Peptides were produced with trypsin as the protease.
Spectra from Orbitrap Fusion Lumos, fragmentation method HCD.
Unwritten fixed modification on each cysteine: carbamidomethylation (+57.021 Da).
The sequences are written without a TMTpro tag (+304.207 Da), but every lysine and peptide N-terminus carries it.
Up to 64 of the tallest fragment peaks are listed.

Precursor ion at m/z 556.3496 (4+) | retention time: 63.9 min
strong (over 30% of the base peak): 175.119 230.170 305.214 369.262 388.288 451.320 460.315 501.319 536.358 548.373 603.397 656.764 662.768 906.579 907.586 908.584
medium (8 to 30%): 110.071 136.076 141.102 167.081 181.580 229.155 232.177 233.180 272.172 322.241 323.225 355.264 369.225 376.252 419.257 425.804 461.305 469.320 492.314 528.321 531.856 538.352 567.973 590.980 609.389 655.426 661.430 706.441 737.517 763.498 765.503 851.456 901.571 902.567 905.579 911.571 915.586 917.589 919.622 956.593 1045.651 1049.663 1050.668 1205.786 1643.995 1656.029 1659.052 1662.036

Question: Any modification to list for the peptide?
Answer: Yes. What should be reported: phosphorylation on S3.

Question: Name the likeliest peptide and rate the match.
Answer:
* KLS[+79.9663]PPQKK, 99%

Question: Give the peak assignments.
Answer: 305.214 is cleaved tag | 369.262 is b1++ | 425.804 is b2++ | 451.320 is y1+ | 460.315 is b3-H3PO4++ | 531.856 is p-H3PO4++++ | 603.397 is y5++ | 737.517 is b1+ | 919.622 is b3-H3PO4+ | 1205.786 is y5+

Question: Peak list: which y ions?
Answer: y1 and y5.

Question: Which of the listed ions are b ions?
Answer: b1 and b2.